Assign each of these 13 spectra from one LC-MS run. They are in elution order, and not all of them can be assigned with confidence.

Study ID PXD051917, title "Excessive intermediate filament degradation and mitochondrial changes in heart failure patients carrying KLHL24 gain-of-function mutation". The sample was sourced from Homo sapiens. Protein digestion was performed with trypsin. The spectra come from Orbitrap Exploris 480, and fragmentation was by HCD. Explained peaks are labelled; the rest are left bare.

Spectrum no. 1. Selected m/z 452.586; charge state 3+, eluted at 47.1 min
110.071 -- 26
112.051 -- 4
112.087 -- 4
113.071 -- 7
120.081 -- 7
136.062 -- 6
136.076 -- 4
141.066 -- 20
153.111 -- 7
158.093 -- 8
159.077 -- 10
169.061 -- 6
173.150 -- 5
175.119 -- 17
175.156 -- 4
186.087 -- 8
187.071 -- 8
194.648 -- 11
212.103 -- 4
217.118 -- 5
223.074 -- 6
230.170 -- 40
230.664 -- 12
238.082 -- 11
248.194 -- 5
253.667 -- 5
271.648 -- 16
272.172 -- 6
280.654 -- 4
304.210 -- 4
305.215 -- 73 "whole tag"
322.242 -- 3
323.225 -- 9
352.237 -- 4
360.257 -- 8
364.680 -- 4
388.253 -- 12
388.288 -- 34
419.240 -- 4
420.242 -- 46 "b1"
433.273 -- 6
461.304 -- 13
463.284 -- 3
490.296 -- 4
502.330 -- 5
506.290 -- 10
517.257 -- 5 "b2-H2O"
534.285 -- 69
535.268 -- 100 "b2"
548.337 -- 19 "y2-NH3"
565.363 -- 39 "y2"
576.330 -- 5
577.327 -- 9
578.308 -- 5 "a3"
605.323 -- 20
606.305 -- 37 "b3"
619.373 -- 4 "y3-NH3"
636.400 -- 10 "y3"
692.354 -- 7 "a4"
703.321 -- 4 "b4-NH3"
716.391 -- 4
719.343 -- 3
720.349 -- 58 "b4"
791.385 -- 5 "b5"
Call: [TMTpro]-DN[Deamidated]ANANK[TMTpro]
Certainty: low, 60%
Other contenders: [TMTpro]-DNAN[Deamidated]ANK[TMTpro] (very low, 35%)
Organism: Homo sapiens

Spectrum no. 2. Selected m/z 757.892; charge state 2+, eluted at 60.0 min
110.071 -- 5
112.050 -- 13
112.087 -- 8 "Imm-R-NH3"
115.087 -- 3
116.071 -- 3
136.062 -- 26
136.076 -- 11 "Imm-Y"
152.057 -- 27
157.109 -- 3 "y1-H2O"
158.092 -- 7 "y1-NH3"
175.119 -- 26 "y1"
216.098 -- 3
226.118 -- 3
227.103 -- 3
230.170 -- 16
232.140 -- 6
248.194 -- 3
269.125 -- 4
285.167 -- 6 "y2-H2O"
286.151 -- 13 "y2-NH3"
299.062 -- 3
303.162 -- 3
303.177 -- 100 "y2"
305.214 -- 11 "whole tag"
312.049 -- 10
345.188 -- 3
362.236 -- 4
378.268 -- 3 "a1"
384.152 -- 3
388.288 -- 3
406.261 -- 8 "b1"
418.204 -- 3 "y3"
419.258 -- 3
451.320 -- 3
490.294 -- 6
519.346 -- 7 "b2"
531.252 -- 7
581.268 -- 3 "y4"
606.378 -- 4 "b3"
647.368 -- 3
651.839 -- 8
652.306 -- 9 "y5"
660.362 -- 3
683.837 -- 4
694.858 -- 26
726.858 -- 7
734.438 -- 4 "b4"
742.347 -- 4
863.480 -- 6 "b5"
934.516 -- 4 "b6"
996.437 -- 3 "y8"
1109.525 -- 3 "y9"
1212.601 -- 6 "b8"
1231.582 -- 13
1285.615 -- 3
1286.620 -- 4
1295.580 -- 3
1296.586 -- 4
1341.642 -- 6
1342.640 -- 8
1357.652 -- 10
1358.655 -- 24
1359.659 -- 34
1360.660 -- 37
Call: [TMTpro]-TISQEAYDQR
Certainty: high, 99%
Modified residues: a TMTpro tag on the N-terminus
Backbone bonds with an ion: 9 of 9
Organism: Homo sapiens

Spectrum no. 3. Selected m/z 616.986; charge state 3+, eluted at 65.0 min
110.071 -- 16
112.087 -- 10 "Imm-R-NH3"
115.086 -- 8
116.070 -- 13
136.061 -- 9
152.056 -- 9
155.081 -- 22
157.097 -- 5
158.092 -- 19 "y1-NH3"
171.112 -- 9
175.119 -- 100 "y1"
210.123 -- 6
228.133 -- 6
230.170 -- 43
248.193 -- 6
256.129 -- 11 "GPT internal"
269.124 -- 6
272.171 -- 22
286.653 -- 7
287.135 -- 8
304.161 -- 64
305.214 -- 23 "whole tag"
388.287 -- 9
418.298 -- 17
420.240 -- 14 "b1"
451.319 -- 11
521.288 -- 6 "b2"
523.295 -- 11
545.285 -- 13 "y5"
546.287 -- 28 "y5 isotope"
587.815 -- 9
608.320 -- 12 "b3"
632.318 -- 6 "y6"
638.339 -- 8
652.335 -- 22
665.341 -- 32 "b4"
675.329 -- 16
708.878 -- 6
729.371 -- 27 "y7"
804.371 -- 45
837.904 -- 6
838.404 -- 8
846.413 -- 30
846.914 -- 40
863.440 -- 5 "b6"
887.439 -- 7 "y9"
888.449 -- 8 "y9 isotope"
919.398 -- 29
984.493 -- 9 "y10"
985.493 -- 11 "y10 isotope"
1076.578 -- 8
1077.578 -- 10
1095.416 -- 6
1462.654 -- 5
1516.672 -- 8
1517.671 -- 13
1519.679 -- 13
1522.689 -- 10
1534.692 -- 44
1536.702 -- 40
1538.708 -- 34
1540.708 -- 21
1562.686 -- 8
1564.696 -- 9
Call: [TMTpro]-DTSGPTPGTPSPAMAR with an M+2 precursor
Certainty: high, 99%
Modified residues: a TMTpro tag on the N-terminus
Backbone bonds with an ion: 10 of 15
Organism: Homo sapiens

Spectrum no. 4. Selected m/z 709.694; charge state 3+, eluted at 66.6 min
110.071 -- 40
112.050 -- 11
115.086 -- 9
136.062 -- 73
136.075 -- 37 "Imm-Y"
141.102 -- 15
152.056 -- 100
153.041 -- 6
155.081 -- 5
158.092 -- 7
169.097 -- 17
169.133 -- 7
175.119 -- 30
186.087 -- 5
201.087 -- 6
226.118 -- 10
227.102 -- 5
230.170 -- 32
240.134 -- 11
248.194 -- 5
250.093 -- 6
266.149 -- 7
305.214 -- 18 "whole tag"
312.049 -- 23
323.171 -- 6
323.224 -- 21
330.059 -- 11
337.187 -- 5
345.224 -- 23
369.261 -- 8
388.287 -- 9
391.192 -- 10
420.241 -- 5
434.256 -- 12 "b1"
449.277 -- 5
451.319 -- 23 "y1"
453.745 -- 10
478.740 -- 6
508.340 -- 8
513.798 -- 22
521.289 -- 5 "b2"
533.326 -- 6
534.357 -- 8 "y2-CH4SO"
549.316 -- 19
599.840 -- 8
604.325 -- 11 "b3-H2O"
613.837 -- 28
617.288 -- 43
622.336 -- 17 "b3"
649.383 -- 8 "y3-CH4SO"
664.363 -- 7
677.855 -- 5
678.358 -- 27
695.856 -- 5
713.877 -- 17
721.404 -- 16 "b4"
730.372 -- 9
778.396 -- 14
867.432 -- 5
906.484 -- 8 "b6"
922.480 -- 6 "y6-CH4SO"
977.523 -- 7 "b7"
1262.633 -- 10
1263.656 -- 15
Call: [TMTpro]-ESTVQGAYGSEDM[Oxidation]K[TMTpro] with an M+1 precursor
Certainty: medium, 75%

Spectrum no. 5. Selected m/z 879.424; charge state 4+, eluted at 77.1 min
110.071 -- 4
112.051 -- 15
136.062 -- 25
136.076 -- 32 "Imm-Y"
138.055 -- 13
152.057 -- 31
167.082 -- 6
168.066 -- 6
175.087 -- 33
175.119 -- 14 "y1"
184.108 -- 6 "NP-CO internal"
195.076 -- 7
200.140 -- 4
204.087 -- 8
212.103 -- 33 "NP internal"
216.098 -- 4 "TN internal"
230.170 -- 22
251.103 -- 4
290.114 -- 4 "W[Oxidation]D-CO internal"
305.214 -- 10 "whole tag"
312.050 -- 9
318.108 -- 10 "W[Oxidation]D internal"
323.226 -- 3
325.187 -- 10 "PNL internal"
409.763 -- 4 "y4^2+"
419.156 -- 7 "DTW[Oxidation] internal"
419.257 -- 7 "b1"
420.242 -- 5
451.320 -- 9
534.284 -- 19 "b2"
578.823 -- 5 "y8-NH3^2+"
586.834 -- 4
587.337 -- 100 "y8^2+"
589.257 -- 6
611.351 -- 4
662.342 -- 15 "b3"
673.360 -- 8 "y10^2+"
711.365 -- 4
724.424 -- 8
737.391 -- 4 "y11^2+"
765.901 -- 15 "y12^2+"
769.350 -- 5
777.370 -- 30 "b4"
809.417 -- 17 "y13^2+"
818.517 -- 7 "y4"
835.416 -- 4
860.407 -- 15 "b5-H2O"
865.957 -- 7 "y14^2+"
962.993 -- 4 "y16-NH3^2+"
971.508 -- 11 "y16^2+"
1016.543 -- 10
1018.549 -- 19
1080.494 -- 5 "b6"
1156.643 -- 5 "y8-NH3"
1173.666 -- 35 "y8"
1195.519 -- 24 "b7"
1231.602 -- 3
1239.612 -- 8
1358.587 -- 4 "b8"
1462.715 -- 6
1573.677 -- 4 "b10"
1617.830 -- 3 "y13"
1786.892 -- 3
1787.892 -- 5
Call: [TMTpro]-NDQDTW[Oxidation]DYTNPNLSGQGDPGSNPNK[TMTpro]R
Certainty: medium, 75%

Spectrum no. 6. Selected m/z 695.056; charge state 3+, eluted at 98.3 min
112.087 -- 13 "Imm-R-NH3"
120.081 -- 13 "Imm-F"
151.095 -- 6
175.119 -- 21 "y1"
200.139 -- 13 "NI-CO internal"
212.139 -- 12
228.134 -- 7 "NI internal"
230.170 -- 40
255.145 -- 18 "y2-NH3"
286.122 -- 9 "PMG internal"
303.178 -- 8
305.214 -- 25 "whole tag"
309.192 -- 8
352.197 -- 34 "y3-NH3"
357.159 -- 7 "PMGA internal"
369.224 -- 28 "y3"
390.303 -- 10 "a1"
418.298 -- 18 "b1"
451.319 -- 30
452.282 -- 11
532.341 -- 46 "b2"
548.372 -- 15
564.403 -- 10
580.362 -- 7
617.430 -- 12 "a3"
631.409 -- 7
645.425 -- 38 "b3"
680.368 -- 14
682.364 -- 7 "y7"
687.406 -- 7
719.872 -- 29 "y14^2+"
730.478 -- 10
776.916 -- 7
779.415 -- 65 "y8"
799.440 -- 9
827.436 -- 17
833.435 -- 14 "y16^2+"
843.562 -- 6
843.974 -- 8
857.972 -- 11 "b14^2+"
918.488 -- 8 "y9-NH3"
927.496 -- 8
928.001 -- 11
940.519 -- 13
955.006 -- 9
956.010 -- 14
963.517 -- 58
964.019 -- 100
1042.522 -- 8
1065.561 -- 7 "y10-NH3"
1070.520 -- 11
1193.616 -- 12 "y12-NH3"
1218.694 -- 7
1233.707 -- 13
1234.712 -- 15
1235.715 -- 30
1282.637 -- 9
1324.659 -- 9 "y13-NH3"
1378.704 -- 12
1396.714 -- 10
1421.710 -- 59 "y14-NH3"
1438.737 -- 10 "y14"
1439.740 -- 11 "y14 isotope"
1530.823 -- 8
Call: [TMTpro]-INIPMGAFRPGAGQPPR
Certainty: fairly high, 90%
Modified residues: a TMTpro tag on the N-terminus
Backbone bonds with an ion: 7 of 16
Organism: Homo sapiens

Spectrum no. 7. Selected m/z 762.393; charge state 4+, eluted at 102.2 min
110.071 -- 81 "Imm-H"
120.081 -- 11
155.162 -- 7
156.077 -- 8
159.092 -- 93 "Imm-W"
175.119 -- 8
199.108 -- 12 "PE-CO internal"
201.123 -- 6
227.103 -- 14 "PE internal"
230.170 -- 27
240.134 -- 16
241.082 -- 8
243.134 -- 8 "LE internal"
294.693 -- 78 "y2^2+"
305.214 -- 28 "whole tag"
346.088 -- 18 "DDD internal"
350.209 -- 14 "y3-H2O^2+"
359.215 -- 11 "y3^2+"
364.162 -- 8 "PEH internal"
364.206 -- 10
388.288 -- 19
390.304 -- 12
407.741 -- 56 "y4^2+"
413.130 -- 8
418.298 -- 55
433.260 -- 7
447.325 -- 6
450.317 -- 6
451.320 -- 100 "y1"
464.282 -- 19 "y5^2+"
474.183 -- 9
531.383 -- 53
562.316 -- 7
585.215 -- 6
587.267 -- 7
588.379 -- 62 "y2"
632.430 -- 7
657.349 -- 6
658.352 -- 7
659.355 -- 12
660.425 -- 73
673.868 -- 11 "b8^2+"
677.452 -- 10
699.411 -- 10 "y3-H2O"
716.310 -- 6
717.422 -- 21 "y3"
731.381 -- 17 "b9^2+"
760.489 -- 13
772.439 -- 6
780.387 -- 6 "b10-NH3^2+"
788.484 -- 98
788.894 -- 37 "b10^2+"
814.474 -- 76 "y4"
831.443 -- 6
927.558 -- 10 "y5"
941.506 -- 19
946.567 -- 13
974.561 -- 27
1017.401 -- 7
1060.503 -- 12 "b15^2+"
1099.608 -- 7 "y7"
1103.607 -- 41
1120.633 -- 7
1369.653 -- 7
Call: LLEQWEK[TMTpro]DDDIEEGDLPEHK[TMTpro]
Certainty: fairly high, 90%
Modified residues: a TMTpro tag on K7 and a TMTpro tag on K20
Backbone bonds with an ion: 9 of 19
Organism: Homo sapiens

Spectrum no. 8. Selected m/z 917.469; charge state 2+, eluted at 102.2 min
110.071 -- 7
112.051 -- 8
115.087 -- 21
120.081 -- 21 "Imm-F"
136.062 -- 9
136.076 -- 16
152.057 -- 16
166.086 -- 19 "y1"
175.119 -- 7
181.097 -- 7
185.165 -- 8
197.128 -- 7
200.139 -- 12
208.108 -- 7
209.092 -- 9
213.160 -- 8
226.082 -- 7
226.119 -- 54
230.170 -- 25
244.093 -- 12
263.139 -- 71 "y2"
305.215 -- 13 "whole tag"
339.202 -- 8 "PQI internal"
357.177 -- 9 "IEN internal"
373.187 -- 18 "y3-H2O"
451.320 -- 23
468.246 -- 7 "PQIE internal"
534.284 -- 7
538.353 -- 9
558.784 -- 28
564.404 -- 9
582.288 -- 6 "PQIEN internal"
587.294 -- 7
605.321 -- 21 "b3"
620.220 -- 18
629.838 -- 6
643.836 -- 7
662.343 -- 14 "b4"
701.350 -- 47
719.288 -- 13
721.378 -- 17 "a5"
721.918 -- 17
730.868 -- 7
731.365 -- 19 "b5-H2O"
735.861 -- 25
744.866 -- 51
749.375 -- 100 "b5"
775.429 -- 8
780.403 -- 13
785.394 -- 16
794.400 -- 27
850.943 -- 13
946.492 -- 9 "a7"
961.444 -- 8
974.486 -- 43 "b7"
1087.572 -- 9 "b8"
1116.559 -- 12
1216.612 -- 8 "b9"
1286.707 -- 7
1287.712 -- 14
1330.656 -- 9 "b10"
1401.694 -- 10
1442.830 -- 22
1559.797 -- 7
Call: [TMTpro]-GQDGSPQIENIQPF
Certainty: high, 99%
Modified residues: a TMTpro tag on the N-terminus
Backbone bonds with an ion: 9 of 13
Organism: Homo sapiens

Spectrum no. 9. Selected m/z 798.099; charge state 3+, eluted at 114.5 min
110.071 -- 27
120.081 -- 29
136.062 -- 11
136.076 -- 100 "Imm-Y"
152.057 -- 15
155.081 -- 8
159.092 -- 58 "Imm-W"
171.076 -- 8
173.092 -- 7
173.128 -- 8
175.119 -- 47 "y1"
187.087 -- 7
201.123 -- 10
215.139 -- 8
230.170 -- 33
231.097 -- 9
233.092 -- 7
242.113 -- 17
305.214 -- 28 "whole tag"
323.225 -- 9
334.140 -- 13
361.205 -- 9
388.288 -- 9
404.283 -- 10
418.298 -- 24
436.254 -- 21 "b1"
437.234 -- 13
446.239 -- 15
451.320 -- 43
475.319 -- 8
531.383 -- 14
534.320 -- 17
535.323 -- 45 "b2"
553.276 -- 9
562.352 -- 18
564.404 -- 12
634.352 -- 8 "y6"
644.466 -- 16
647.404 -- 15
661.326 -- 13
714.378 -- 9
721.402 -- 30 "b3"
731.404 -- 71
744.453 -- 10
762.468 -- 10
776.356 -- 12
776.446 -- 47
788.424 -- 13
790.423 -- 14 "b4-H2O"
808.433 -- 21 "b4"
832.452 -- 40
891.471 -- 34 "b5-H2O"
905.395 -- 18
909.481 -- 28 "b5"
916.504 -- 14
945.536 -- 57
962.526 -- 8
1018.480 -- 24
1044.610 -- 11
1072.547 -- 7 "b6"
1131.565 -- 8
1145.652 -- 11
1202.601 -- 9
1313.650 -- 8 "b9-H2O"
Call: [TMTpro]-MVWSTYSATVLTP[Oxidation]GTTVTR with an M+1 precursor
Certainty: medium, 80%

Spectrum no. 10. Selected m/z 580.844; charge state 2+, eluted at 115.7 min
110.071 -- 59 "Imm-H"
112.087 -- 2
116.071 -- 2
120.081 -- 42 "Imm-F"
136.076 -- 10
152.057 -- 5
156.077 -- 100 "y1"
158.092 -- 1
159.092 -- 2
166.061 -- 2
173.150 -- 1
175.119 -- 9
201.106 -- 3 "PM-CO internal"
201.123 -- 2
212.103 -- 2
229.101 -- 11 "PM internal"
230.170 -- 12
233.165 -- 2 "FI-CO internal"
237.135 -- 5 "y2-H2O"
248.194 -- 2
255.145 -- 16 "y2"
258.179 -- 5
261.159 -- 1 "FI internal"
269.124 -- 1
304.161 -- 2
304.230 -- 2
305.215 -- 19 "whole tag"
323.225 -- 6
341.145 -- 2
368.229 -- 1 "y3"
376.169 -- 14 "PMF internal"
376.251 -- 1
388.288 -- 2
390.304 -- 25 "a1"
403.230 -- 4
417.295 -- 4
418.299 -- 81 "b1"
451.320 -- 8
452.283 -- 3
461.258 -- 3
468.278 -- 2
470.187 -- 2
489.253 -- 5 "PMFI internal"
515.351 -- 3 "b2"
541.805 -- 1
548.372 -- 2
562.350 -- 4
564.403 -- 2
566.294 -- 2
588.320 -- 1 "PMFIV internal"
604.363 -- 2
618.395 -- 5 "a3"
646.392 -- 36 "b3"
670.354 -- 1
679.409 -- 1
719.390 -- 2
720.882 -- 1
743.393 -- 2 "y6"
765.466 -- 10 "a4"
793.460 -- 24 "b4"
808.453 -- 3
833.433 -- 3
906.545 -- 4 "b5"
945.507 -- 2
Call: [TMTpro]-IPMFIVH
Certainty: fairly high, 95%
Modified residues: a TMTpro tag on the N-terminus
Backbone bonds with an ion: 6 of 6
Organism: Homo sapiens

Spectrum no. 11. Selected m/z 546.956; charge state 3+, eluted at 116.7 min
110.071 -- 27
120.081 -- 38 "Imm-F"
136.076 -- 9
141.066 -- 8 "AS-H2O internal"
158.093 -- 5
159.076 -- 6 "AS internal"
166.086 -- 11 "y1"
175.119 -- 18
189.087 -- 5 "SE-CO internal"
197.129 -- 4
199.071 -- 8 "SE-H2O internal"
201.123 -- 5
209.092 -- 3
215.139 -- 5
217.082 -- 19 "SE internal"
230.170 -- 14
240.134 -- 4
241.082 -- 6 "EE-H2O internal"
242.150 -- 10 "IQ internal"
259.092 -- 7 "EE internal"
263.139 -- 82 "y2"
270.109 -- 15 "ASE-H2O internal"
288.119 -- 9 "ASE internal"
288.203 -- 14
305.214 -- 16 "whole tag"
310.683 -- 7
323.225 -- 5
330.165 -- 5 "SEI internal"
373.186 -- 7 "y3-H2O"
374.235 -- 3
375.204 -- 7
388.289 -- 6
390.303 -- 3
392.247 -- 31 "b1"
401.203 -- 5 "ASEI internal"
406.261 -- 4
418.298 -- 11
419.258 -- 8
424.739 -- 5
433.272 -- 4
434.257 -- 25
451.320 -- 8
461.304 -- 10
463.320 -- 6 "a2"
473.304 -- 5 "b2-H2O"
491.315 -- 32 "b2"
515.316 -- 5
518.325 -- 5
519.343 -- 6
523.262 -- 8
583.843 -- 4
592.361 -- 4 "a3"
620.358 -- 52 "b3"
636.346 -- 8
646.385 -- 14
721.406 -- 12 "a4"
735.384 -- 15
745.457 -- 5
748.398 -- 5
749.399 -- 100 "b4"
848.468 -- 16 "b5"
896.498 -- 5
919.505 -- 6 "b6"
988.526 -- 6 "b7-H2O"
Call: [TMTpro]-SVEEVASEIQPF
Certainty: high, 99%
Modified residues: a TMTpro tag on the N-terminus
Backbone bonds with an ion: 8 of 11
Organism: Homo sapiens

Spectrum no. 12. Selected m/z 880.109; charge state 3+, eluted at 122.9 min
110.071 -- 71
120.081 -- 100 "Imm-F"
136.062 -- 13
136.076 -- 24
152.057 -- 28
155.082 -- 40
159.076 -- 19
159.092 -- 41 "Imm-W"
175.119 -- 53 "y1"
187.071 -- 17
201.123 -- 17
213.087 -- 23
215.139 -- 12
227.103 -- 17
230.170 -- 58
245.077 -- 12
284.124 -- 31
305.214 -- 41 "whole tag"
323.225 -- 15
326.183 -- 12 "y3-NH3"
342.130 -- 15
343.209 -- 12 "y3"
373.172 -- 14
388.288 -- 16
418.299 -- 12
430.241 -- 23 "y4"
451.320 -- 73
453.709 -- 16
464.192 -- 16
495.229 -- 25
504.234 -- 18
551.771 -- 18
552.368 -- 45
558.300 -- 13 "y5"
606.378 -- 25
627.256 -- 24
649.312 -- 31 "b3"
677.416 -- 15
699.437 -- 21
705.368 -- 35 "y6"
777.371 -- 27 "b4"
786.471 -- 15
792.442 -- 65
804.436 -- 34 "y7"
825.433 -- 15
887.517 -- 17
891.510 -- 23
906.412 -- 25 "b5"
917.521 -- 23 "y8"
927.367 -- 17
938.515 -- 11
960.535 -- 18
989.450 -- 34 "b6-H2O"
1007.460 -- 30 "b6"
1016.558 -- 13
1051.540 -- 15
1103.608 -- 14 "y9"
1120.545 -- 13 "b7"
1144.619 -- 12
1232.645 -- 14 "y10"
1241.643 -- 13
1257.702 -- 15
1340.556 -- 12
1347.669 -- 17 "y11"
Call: [TMTpro]-DNDQETIAVDEWIVFQSPAR with an M+1 precursor
Certainty: high, 99%
Modified residues: a TMTpro tag on the N-terminus
Backbone bonds with an ion: 15 of 19
Organism: Homo sapiens

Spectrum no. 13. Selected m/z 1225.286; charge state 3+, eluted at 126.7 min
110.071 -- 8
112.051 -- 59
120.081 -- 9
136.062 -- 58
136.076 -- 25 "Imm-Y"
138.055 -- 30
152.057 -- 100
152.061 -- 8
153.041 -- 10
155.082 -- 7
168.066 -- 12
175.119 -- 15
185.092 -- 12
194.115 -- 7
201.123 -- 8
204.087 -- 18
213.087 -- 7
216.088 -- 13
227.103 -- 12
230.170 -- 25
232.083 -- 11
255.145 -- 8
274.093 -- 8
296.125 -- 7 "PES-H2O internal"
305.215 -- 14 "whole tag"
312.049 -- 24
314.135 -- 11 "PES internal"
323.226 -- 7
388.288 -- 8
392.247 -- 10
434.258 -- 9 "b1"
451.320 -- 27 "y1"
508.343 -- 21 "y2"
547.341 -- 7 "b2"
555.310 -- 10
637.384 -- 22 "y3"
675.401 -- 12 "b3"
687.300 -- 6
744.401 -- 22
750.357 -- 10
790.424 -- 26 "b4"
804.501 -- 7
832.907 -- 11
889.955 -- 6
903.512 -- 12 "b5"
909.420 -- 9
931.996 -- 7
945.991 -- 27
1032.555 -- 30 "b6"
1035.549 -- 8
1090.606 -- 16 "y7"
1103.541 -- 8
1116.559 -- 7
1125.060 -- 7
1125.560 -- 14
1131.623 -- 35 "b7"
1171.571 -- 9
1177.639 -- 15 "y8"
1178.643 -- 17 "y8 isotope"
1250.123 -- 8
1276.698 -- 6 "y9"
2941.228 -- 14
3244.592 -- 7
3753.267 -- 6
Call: [TMTpro]-ELQDIEVPESYSGELEC[Carbamidomethyl]IVSPENIEGK[TMTpro] with an M+2 precursor
Certainty: high, 99%
Modified residues: a TMTpro tag on the N-terminus, carbamidomethylation on C17 and a TMTpro tag on K27
Backbone bonds with an ion: 13 of 26
Organism: Homo sapiens